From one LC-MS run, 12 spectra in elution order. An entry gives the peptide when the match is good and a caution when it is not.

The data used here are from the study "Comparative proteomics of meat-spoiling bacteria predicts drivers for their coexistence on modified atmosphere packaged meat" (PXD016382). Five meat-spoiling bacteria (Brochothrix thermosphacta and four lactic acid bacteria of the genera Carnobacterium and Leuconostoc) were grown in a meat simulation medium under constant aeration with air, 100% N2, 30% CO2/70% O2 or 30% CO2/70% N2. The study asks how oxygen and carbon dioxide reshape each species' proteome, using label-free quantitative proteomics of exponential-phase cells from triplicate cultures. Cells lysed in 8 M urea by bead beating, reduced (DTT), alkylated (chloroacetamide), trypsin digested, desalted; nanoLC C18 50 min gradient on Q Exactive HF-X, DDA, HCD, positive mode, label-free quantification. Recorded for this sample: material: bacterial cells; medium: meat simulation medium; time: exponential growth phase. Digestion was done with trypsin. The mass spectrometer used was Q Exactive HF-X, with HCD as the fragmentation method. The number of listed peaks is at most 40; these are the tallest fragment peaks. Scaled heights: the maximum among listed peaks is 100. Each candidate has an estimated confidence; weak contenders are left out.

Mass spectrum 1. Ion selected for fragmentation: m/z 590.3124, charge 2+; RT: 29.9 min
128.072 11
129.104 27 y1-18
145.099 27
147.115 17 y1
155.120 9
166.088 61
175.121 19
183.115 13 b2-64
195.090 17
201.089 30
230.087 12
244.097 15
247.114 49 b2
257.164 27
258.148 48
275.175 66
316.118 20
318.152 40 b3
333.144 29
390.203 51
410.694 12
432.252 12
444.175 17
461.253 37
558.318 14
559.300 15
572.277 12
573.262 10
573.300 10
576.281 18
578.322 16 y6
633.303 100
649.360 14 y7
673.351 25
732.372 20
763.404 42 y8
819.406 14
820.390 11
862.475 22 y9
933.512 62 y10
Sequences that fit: {"VM(+15.99)AVNAGSSSLK": "near certain"}
Precursor error: +11.6 ppm | Explained intensity: 28% | Order taken from the database: V1-M2, G7-L11

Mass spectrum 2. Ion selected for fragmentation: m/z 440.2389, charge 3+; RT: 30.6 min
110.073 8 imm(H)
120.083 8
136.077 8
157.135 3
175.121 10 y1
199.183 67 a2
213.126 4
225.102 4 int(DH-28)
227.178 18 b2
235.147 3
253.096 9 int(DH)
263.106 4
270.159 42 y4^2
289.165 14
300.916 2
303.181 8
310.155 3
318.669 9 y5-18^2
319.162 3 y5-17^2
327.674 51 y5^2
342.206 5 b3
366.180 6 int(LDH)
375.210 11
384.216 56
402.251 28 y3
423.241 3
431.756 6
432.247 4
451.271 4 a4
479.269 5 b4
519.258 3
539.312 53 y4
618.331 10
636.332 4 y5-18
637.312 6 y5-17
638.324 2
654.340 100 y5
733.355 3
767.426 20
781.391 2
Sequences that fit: {"ILDHVSDHNIR": "very likely"}
Precursor error: +12.1 ppm | Explained intensity: 71% | Order taken from the database: V5-S6, N9-I10

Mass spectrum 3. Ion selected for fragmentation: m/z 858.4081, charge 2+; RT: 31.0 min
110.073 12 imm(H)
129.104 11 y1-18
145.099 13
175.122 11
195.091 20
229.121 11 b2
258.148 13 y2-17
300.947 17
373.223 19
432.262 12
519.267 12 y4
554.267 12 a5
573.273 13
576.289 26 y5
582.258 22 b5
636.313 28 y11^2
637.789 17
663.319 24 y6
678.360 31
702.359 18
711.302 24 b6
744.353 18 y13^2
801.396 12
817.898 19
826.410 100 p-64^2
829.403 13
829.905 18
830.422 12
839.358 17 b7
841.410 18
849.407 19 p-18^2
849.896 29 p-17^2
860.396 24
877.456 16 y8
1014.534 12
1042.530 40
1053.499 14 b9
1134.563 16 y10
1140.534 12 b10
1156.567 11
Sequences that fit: {"DLSEHEQTLSGPM(+15.99)QK": "near certain"}
Precursor error: +10.7 ppm | Explained intensity: 55% | Order taken from the database: D1-L2, S3-E4, T8-L9, P12-K15

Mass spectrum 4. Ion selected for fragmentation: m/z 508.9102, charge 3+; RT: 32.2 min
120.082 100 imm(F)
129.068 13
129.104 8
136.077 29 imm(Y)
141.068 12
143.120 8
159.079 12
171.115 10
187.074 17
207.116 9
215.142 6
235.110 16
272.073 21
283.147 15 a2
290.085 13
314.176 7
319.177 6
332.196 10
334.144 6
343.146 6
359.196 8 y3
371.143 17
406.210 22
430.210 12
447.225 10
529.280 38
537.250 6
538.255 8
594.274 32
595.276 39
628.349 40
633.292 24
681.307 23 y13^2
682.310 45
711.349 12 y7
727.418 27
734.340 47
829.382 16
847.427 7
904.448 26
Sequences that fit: {"YFTSESVSAGHPDK": "toss-up"}

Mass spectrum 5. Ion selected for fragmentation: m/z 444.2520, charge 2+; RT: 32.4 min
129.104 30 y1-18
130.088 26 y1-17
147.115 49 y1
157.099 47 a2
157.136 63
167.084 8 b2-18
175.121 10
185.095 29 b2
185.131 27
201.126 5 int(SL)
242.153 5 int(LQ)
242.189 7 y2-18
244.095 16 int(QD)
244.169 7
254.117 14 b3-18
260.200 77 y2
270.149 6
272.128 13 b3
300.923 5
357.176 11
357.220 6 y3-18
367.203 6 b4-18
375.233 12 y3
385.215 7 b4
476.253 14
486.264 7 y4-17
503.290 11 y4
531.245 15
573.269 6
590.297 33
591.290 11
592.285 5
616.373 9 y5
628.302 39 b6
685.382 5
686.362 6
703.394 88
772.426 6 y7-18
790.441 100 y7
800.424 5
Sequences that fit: {"PSSLQDIK": "near certain"}
Precursor error: +15.1 ppm | Explained intensity: 63% | Species: Leuconostoc gelidum | Order taken from the database: none

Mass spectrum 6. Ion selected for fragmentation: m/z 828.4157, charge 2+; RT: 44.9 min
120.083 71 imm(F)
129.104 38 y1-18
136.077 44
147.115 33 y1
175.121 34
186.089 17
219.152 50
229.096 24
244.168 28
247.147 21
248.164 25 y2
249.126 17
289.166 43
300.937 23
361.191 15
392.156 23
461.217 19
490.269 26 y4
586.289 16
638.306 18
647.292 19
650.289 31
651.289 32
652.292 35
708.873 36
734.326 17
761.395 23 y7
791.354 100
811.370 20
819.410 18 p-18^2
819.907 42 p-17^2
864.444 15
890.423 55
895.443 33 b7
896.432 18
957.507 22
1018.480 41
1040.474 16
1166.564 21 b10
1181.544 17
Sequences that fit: {"RFSEFLDGVDNQTK": "very likely"}
Precursor error: +13.1 ppm | Explained intensity: 28% | Order taken from the database: R1-D7, G8-D10, N11-Q12

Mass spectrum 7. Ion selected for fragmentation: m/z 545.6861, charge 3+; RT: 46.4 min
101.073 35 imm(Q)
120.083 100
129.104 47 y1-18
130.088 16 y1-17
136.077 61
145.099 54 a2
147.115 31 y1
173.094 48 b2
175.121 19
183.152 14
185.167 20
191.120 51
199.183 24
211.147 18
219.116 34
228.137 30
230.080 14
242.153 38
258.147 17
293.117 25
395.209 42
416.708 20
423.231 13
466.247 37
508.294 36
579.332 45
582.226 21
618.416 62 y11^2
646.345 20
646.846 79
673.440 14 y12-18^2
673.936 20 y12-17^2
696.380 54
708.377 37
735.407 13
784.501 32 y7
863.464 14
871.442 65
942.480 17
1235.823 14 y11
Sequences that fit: {"TAVQPIIKPTQVLVK": "very likely"}
Precursor error: +14.3 ppm | Explained intensity: 28% | Order taken from the database: T1-A2, V3-Q4, P5-K8, P9-V14
Apparently also in the isolation window: FAYEIAGYR (2+, m/z 545.28): y1 175.121, b2 219.116, y3 395.209, y4 466.247, y5 579.332, y6 708.377, y7 871.442, y8 942.480

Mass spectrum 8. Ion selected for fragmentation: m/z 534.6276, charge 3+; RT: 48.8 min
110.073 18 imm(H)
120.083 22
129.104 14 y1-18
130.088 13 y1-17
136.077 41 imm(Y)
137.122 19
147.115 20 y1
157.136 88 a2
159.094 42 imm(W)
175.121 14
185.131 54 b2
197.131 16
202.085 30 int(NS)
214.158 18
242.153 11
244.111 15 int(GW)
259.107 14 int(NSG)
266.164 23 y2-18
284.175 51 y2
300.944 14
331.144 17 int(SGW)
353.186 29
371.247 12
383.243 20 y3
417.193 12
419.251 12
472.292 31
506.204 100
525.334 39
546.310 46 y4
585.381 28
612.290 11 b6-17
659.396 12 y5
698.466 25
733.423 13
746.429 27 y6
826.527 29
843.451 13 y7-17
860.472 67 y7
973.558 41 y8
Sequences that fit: {"LANSGWINSIYVHK": "near certain"}
Precursor error: +15.5 ppm | Explained intensity: 60% | Order taken from the database: L1-A2, N3-W6

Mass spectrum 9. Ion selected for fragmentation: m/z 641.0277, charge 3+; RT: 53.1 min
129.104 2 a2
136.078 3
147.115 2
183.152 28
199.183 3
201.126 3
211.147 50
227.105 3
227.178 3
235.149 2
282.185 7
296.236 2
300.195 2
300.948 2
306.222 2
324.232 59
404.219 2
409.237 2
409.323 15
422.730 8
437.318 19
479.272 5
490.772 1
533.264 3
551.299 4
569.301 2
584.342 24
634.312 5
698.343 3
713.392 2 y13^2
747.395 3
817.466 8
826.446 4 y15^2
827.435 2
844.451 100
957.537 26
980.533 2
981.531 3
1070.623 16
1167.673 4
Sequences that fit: {"VGIPEVSETIEVHSIVGR": "toss-up"}

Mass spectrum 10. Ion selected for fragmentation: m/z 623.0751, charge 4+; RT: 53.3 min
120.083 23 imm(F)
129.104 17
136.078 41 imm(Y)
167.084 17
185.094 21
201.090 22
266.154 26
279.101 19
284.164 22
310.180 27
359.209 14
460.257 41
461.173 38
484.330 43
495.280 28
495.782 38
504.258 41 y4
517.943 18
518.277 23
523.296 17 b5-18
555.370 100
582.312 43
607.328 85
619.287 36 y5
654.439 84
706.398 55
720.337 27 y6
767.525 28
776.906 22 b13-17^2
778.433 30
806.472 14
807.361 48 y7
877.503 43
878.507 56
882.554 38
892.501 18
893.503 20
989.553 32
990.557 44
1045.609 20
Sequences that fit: {"QALIDYLKPHFNELSTDSQNR": "toss-up"}

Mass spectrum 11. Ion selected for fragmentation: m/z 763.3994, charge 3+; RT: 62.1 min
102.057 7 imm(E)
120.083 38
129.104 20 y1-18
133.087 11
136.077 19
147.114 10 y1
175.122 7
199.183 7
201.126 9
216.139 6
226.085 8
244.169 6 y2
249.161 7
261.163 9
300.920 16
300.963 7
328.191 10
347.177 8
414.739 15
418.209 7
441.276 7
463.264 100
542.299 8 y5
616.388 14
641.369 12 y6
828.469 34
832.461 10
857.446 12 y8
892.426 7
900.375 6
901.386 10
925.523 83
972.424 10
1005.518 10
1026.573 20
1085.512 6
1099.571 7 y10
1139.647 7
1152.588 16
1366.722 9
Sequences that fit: {"VMSLLSDMNVVELSEVSPNPK": "very likely"}
Precursor error: +14.1 ppm | Explained intensity: 13% | Order taken from the database: V1-V11, E12-L13, S14-E15, S17-N19

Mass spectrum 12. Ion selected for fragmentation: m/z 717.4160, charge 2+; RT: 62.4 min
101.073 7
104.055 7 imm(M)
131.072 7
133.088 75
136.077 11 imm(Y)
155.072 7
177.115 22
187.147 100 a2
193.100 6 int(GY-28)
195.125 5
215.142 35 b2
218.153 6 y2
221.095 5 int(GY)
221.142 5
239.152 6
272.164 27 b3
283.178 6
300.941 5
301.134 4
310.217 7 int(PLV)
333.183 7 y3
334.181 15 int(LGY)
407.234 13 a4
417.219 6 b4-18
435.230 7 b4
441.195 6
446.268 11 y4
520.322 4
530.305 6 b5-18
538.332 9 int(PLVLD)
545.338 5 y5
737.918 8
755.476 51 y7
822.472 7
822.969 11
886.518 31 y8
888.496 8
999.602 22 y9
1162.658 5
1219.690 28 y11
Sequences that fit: {"TLGYLMPLVLDAK": "near certain"}
Precursor error: +12.2 ppm | Explained intensity: 67% | Order taken from the database: T1-L2, P7-L8, A12-K13